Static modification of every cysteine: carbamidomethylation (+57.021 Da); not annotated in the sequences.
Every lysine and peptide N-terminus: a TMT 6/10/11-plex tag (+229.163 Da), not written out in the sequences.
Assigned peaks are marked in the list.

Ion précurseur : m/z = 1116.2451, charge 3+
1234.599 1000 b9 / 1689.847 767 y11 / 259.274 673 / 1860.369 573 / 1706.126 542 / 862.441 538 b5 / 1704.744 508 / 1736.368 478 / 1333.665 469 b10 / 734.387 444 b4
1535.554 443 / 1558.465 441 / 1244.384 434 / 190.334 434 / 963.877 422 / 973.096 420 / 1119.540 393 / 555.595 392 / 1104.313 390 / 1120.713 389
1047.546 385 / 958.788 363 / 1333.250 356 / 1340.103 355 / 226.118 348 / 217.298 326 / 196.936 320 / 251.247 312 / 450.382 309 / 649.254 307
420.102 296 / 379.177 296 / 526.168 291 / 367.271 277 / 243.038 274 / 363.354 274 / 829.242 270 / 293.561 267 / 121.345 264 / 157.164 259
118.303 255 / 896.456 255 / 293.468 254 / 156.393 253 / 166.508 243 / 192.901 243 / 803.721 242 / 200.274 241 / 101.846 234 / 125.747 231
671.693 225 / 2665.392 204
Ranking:
#1 FLEDQVGTDVPQVIWDELDEQEKR - 60%
Measured neutral mass: 3345.713 Da

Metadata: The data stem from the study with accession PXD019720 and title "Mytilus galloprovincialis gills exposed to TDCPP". The specimen is from Mytilus galloprovincialis. Sample conditions: run type: fraction series; material: gills; mixed conditions: control, solvent control (acetone) and TDCPP 10 µg/L at 7 and 28 days; extract: high pH reversed-phase peptide fraction; fraction: fraction 4. Proteins were cut into peptides with trypsin. MS used: LTQ Orbitrap Elite.